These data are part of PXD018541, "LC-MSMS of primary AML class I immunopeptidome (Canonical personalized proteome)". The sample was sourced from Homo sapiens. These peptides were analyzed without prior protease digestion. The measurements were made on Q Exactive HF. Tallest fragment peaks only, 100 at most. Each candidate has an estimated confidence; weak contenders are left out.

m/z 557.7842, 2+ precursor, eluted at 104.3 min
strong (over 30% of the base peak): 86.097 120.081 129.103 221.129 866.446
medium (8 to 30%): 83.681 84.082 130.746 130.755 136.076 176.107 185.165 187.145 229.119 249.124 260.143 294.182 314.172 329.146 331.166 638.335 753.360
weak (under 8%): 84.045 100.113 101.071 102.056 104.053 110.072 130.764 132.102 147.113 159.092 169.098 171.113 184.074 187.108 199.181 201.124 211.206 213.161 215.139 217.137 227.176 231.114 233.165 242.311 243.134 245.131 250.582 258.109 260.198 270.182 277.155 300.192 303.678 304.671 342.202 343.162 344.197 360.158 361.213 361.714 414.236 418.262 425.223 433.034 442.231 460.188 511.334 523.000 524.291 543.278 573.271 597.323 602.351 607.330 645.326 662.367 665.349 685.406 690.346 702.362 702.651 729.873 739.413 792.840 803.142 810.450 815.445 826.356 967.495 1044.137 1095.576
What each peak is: y2 294.18, y3 425.22, y4 524.29, y5 638.34, y6 753.36, y7 866.45, y8 967.50, b2 249.12, b6 690.35, y2-NH3 277.16, b2-H2O 231.11, b3-H2O 344.20, b5-H2O 573.27, a2 221.13, int. TI-CO 187.15, int. ID-CO 201.12, int. TI 215.14, int. ID 229.12, int. MK 260.14, int. DNV 329.15, int. IDN 343.16, int. IDNV 442.23, int. DNVM 460.19, Imm-K-NH3 84.08, Imm-L/I 86.10, Imm-M 104.05, Imm-F 120.08
Proposed peptide: FTIDNVMKF (confident)
Molecular formula: C52H79N11O14S
Calculated monoisotopic mass: 1113.5529 Da
Mass error: +0.9 ppm
Backbone bonds with an ion: 7 of 8
Protein match: Centrosomal protein of 104 kDa (CEP104, O60308)
Protein positions: 605-613
Measured neutral mass: 1113.554 Da